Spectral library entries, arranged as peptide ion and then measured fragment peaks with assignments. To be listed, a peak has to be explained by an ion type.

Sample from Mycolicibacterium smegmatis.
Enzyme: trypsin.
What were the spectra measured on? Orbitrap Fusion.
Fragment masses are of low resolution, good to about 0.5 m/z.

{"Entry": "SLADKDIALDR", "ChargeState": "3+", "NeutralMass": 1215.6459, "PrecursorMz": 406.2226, "mz_array": [157.2,158.1,173.2,175.2,201.2,244.2,290.2,403.3,404.2,415.8,457.3,474.3,475.2,515.3,587.4,588.4,630.3,684.4,702.4,703.4,830.5], "intensity_array": [4,8,100,34,11,12,10,16,4,7,4,26,5,3,19,7,4,2,33,8,4], "annotation": ["y1-H2O","y1-NH3","a2","y1","b2","a3","y2","y3","y3 M+1","y7^2","y4-NH3","y4","y4 M+1","b5","y5","y5 M+1","b6","y6-H2O","y6","y6 M+1","y7"]}
Confidence in the match: firm, 99%

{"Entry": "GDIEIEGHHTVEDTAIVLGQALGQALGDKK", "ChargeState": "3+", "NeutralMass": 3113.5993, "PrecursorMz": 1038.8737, "mz_array": [129.1,147.0,173.1,257.2,258.1,275.2,286.1,447.2,560.3,593.5,631.4,659.4,716.9,767.5,794.0,803.0,816.4,817.5,859.5,909.0,929.5,965.7,1000.5,1128.6,1185.6,1186.6,1188.6,1298.7,1299.7], "intensity_array": [10,6,7,6,10,15,9,13,7,10,9,9,19,31,82,100,32,12,48,21,19,7,16,6,37,18,7,23,9], "annotation": ["y1-H2O","y1","b2","y2-H2O","a3","y2","b3","y4","y5","y12^2","y6","b12^2","b13^2","b14^2","b15-H2O^2","b15^2","y8","y8 M+1","b16^2","b17^2","y9","b18^2","y10","y11","y12","y12 M+1","b11","y13","y13 M+1"]}
Confidence in the match: firm, 99%

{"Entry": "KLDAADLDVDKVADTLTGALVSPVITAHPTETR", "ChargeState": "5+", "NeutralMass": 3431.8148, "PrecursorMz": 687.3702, "mz_array": [157.1,175.1,242.2,276.2,471.3,499.3,603.2,614.2,740.4,785.9,842.4,912.5,913.5,1025.5,1056.5], "intensity_array": [32,63,36,31,31,30,100,46,51,45,42,91,40,50,48], "annotation": ["y1-H2O","y1","b2","y2","b9^2 or a5","b5","y5","b6","y6","b15^2","b8 or b16^2","y8","y8 M+1","y9","b10"]}
Confidence in the match: firm, 99%